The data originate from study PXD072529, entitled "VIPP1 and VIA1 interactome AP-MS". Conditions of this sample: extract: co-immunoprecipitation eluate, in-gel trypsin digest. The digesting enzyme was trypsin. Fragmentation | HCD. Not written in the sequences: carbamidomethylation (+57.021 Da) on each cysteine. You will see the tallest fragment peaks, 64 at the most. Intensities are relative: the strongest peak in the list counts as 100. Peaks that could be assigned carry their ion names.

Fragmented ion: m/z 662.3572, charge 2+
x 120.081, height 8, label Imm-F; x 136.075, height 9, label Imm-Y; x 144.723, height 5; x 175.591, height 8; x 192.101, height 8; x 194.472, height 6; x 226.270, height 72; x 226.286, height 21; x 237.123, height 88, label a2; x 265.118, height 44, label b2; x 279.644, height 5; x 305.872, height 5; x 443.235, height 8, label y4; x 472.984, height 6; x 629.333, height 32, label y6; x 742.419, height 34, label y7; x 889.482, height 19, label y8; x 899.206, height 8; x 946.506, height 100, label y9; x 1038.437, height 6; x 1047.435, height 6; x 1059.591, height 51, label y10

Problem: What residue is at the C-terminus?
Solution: R = arginine.

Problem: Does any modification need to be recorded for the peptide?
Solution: No, there is none to report.

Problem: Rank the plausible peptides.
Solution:
  TYIGFLSVNGPR, almost certain, 99%

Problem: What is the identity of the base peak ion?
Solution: The signal at m/z 946.506 is annotated y9: the last 9 residues (GFLSVNGPR), charge 1+.

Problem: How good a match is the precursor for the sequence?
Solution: Calculated m/z: 662.3564; error: +1.2 ppm.